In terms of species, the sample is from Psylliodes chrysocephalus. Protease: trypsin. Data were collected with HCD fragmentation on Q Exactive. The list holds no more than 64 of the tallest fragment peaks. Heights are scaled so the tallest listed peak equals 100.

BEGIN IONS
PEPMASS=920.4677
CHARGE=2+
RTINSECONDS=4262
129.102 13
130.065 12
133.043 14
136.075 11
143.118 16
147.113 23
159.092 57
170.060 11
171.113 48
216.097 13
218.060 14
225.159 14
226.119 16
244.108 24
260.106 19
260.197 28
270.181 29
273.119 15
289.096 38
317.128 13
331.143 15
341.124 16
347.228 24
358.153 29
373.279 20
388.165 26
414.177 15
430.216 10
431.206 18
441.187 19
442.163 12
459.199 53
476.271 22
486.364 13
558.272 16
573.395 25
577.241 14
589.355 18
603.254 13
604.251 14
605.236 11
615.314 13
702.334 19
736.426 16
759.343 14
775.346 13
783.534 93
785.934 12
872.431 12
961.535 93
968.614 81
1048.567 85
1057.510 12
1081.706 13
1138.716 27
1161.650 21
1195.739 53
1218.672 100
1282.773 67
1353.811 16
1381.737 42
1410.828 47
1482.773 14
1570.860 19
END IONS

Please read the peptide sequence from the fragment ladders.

The 2+ precursor ion, m/z 920.4677, has neutral mass 1838.921 Da.

Starting from water plus a proton (19.018), the y series reads from the C-terminus:
y1 147.113: +128.095 = K
y2 260.197: +113.084 = L/I
y3 347.228: +87.031 = S
y4 476.271: +129.043 = E
y5 589.355: +113.084 = L/I
y6 736.426: +147.071 = F
y8 961.535: +225.109 = a gap consistent with P + Q
y9 1048.567: +87.032 = S
y10 1161.650: +113.083 = L/I
y11 1218.672: +57.022 = G
y12 1381.737: +163.065 = Y
y13 1482.773: +101.036 = T
Delta (MH+ - last y): 357.16 = an unresolved gap

b series, N-terminal end first, starting from the mass of a proton (1.007):
b2 244.108: +243.101 = a gap consistent with D + Q, or E + N, or G + W
b3 358.153: +114.045 = N
b4 459.199: +101.046 = T

Putting the steps together: {243.101}NTYGLS{225.109}FLESLK. This is not a full sequence. Any L could be I.

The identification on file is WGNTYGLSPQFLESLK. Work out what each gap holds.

243.101 = WG (calculated 243.101)
225.109 = PQ (calculated 225.111)
Calculated mass 1838.920 Da; observed 1838.921 Da.

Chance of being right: 99%
Peak annotations:
129.102: y1-H2O
136.075: imm(Y)
147.113: y1
159.092: imm(W)
216.097: int(NT)
226.119: int(PQ)
244.108: b2
260.197: y2
273.119: int(GNT)
341.124: b3-NH3
347.228: y3
358.153: b3
431.206: a4
441.187: b4-H2O
459.199: b4
476.271: y4
589.355: y5
604.251: b5-H2O
605.236: b5-NH3
615.314: int(PQFLE)
736.426: y6
775.346: b7-NH3
961.535: y8
1048.567: y9
1161.650: y10
1218.672: y11
1381.737: y12
1482.773: y13
Likely also present: VAVC(cam)GASGGIGQPLSLLLK [z=2] - b2 171.113, b3 270.181, y3 373.279, y4 486.364, b6 558.272, y5 573.395, b9 759.343, y7 783.534, b10 872.431, y9 968.614, b12 1057.510, y11 1138.716, y12 1195.739, y13 1282.773, y14 1353.811, y15 1410.828, y16 1570.860